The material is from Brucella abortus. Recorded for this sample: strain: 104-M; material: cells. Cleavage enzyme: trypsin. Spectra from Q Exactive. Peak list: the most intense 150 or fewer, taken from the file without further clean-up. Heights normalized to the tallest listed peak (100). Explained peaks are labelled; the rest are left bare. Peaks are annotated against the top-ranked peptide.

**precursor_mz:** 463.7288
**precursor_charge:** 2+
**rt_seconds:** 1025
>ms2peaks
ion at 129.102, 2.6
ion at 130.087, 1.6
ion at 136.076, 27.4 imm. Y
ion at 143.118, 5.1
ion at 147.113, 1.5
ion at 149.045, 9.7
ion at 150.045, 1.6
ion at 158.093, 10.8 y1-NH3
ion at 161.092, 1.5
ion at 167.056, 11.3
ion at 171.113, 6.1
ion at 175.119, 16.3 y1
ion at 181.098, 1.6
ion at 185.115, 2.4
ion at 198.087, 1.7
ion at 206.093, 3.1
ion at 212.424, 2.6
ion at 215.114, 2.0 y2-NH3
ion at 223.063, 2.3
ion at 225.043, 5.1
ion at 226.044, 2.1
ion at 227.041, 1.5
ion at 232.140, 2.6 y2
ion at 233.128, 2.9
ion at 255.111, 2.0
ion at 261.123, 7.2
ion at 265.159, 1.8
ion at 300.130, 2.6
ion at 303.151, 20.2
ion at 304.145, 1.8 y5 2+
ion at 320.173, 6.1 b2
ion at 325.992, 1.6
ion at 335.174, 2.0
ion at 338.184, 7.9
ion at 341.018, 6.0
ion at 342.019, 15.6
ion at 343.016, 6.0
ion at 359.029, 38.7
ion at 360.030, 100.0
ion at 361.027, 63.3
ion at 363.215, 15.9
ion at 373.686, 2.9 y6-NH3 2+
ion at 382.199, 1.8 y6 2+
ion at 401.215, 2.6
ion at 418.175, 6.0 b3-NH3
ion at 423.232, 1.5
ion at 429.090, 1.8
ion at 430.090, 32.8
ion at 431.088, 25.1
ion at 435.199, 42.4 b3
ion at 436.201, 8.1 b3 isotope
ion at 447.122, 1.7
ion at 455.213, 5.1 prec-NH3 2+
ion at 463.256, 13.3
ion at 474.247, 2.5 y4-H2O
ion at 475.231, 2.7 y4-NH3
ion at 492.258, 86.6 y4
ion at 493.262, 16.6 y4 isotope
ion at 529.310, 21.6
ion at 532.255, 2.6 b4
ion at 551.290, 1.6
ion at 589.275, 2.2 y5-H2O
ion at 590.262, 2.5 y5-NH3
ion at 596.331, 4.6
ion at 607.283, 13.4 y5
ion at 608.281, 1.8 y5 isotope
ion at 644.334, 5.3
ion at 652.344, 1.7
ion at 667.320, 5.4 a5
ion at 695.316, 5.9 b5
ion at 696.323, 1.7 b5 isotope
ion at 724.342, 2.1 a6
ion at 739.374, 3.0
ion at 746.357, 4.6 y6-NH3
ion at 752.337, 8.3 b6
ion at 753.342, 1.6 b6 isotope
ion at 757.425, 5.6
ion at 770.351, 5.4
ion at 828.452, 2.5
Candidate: YRDPYGR
Assignment confidence: confident
Mods: none
Elemental formula: C41H59N13O12
Calculated monoisotopic mass: 925.4406 Da
Intensity explained: 38%
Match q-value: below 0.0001
Source protein: Lipoprotein, hypothetical (BruAb1_1740, Q57BC6)
Location: 81-87
Measured neutral mass: 925.443 Da
Order not fixed by the main ion series: none